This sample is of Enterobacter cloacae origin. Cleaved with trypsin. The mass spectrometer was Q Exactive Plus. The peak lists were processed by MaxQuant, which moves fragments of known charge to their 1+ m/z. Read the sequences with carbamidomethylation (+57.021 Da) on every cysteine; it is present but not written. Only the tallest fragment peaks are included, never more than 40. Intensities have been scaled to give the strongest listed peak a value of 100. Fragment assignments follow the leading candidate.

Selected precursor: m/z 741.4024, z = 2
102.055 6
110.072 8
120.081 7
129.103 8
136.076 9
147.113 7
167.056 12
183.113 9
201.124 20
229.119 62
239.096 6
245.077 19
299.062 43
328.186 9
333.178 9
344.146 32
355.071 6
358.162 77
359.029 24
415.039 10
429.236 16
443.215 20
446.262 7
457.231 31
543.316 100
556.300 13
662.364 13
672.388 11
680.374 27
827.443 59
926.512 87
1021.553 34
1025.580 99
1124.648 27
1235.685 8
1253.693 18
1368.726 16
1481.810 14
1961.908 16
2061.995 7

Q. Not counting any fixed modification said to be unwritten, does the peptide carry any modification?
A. No reportable modification.

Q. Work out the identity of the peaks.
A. y1 +K 147.113, y3 +GE 333.178, y4 +L 446.262, y5 +P 543.316, y6 +H 680.374, y7 +F 827.443, y8 +V 926.512, y9 +V 1025.580, y10 +V 1124.648, y11 +E 1253.693, y12 +D 1368.726, b2 +ID 229.119, b3 +E 358.162, b4 +V 457.231, b5 +V 556.300, y1-H2O 129.103, y4-NH3 429.236, y6-H2O 662.364, y11-H2O 1235.685, a2 201.124, precursor 1481.810, internal DE 245.077, internal EVV 328.186, internal DEV 344.146, internal DEVV 443.215, E immonium 102.055, H immonium 110.072, F immonium 120.081

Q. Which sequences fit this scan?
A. IDEVVVFHPLGEK
How sure: 0.99